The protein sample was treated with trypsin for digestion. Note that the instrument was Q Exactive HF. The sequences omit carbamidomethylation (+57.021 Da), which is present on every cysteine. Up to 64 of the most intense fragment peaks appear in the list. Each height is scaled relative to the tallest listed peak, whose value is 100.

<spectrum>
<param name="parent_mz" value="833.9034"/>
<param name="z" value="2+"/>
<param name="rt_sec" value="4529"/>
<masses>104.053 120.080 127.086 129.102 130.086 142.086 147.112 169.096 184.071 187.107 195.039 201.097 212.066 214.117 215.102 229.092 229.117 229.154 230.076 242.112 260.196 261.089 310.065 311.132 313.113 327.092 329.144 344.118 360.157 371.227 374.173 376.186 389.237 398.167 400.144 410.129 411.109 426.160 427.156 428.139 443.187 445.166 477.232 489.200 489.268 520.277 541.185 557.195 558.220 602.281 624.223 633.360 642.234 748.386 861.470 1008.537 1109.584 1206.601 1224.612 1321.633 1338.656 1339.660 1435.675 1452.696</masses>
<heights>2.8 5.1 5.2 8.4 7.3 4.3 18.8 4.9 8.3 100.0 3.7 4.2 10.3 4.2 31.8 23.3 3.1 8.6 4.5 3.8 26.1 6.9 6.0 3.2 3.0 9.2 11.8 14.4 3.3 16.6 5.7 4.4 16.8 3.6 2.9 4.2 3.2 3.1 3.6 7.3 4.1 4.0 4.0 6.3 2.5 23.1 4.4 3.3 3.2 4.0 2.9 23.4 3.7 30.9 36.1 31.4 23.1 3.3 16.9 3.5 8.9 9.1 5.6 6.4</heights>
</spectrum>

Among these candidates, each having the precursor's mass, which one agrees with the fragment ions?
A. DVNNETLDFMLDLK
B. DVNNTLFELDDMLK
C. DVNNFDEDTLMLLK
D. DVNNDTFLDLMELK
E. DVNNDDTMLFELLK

D: DVNNDTFLDLMELK.

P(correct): 99%
Fragment matches:
147.112: y1
260.196: y2
389.237: y3
520.277: y4
633.360: y5
748.386: y6
861.470: y7
1008.537: y8
1109.584: y9
1224.612: y10
1338.656: y11
1452.696: y12
215.102: b2
329.144: b3
443.187: b4
129.102: y1-H2O
130.086: y1-NH3
371.227: y3-H2O
1206.601: y10-H2O
1321.633: y11-NH3
1435.675: y12-NH3
311.132: b3-H2O
426.160: b4-NH3
541.185: b5-NH3
642.234: b6-NH3
187.107: a2
201.097: internal NN-CO
214.117: internal VN
229.092: internal NN
229.117: internal LD
230.076: internal ND
261.089: internal ME
344.118: internal NND
360.157: internal DLM
374.173: internal LME
376.186: internal FLD
445.166: internal NNDT
477.232: internal DTFL
489.200: internal DLME
489.268: internal FLDL
104.053: imm. M
120.080: imm. F
1339.660: y11 M+1